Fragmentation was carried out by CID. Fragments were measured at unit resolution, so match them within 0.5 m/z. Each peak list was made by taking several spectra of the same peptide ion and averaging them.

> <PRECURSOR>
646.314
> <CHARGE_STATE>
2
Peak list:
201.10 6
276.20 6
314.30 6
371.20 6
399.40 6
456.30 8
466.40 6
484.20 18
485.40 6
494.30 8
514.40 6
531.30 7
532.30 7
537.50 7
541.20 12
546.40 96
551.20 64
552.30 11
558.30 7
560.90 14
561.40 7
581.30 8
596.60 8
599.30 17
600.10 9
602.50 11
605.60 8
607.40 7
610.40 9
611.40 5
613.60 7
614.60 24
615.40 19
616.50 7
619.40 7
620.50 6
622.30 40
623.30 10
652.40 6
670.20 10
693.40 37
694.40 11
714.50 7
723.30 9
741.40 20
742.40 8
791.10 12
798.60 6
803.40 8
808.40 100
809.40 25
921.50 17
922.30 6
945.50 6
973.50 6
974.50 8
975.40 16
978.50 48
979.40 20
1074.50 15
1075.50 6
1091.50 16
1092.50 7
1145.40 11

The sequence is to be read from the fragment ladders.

A precursor at m/z 646.314 with charge 2+ means a neutral mass of 1290.613 Da.

y ladder as read from the C-terminus, with water plus a proton (19.018) as the base:
y? 494.30: +475.28 = an unread stretch
y? 551.20: +56.90 = G
y? 622.30: +71.10 = A
y? 693.40: +71.10 = A
y? 808.40: +115.00 = D
y? 921.50: +113.10 = L/I
y? 978.50: +57.00 = G
y? 1091.50: +113.00 = L/I
Subtract the last y ion from the whole peptide (MH+): 200.12 = a gap that fits A + E, or C + P, or L/I + S, or T + V (order open)

b series (read from the N-terminus; start 1.007, a proton):
b? 314.30: +313.29 = an unread stretch
b? 371.20: +56.90 = G
b? 484.20: +113.00 = L/I
b? 599.30: +115.10 = D
b? 741.40: +142.10 = perhaps A + A
b? 945.50: +204.10 = a gap that fits C + T, or F + G, or G + M(+15.99) (order open)
b? 1074.50: +129.00 = E
b? 1145.40: +70.90 = A
MH+ - H2O - last b ion: 128.21 = K/Q

Between the cleavages of b 945.50 and y 494.30, by the precursor mass: 147.17 = perhaps F, or M(+15.99)

So far the sequence reads <200.12>LGLDAAG<147.17>EA(K/Q), with masses in place of the unread parts. Mass does not tell L from I, so L stands for either.

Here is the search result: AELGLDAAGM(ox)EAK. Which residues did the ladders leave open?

AE weighs 200.080, for the gap of 200.12.
M(ox) weighs 147.035, for the gap of 147.17.
Whole peptide: calculated 1290.613 Da, measured 1290.613.

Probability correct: 0.99
Peaks accounted for: 808.40 y8+ | 546.40 y11++ | 551.20 y5+ | 978.50 y10+ | 622.30 y6+ | 693.40 y7+ | 809.40 y8+ M+1 | 979.40 y10+ M+1 | 741.40 b8+ | 484.20 b5+ | 599.30 b6+ | 921.50 y9+ | 1091.50 y11+ | 1074.50 b11+ | 1145.40 b12+ | 694.40 y7+ M+1 | 552.30 y5+ M+1 | 623.30 y6+ M+1 | 723.30 b8-H2O+ | 456.30 a5+ | 581.30 b6-H2O+ | 742.40 b8+ M+1 | 494.30 y4+ | 1092.50 y11+ M+1 | 371.20 b4+ | 314.30 b3+ | 652.40 b7-H2O+ | 945.50 b10+ | 466.40 b5-H2O+ | 485.40 b5+ M+1 | 1075.50 b11+ M+1